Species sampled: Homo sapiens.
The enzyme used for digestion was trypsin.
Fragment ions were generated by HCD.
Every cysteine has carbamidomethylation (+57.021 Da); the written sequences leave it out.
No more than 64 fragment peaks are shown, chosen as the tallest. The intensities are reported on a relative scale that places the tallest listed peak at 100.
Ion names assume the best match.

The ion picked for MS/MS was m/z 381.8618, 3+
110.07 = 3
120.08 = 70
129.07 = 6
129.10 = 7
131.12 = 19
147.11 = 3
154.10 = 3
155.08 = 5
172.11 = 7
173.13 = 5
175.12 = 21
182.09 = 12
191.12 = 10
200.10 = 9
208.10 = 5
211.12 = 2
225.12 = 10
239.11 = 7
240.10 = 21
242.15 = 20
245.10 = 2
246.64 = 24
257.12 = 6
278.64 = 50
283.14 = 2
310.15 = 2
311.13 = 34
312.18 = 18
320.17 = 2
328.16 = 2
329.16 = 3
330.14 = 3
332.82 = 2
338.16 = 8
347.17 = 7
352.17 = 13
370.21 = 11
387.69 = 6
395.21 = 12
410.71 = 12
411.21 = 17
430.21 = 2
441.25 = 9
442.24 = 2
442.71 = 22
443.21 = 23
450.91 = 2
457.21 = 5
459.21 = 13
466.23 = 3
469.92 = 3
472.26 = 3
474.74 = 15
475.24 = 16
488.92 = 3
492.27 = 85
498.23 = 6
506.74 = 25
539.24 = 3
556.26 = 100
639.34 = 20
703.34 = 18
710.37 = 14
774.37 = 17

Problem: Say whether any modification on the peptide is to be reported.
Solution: Yes, specifically oxidation on M7.

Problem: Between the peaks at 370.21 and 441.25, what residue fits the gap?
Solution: With a residue mass of 71.04, alanine (A) matches the gap of 71.04.

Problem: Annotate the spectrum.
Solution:
175.12 → y1 +R
312.18 → y2 +H
459.21 → y3 +M[Oxidation]
556.26 → y4 +P
278.64 → y4^2
703.34 → y5 +F
352.17 → y5^2
774.37 → y6 +A
387.69 → y6^2
242.15 → b2 +IQ
370.21 → b3 +Q
441.25 → b4 +A
395.21 → y3-CH4SO
492.27 → y4-CH4SO
539.24 → y4-NH3
246.64 → y4-CH4SO^2
639.34 → y5-CH4SO
320.17 → y5-CH4SO^2
710.37 → y6-CH4SO
443.21 → y7-NH3^2
225.12 → b2-NH3
172.11 → int QA-CO
200.10 → int QA
245.10 → int PM[Oxidation]
257.12 → int QQ
328.16 → int QQA
347.17 → int QAF
110.07 → H immonium
120.08 → F immonium

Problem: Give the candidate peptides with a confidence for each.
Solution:
- IQQAFPM[Oxidation]HR, almost certain, 99%

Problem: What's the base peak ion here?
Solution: The peak at m/z 556.26 is y4: the last 4 residues (PMHR), charge 1+.

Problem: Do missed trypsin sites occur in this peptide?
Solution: Missed sites: 0.

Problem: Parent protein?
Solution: tRNA (adenine(37)-N6)-methyltransferase (TRMO, Q9BU70), residues 240 to 248.